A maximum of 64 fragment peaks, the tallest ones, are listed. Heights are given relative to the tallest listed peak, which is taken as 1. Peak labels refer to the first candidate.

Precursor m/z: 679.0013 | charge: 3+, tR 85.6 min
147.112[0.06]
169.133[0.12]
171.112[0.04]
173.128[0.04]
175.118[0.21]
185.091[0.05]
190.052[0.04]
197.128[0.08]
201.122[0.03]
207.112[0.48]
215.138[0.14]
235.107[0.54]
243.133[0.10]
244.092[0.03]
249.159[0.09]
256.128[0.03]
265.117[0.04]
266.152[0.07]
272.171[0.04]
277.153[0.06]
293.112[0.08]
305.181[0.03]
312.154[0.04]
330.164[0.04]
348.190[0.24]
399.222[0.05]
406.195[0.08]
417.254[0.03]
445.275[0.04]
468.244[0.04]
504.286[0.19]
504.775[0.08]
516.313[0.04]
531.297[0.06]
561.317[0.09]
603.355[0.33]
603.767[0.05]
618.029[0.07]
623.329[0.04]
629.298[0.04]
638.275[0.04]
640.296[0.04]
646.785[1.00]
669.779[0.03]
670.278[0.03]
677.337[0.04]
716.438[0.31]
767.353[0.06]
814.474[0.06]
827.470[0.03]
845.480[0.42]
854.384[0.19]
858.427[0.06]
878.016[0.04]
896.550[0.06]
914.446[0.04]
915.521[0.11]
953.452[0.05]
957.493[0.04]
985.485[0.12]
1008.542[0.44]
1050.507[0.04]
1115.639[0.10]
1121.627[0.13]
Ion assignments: 147.112 [y1+ +K] | 305.181 [y3+ +TG] | 468.244 [y4+ +Y] | 767.353 [y7+ +SPD] | 854.384 [y8+ +S] | 953.452 [y9+ +V] | 1050.507 [y10+ +P] | 623.329 [b5+] | 914.446 [b8+ +YAG] | 985.485 [b9+ +A] | 272.171 [a2+] | 957.493 [a9+]
Peptide call: LWSHVYAGAPVSSPDYTGK
P(correct): 90%
Mods: none | Chemical formula: C94H135N23O28 | Monoisotopic mass: 2033.9847 Da | Error: -1.3 ppm | Matched intensity: 10% | Bonds covered: 9 of 18 | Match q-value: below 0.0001 | Taxon: Sparus aurata | Order not shown by the fragments: L1-V5, Y6-G8, S13-D15, T17-G18

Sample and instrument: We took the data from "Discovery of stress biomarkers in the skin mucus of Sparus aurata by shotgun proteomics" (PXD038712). Sample source (organism): Sparus aurata. Sample conditions: material: skin mucus; treatment: hypoxia. Proteins were cut into peptides with trypsin. Data were collected on Q Exactive.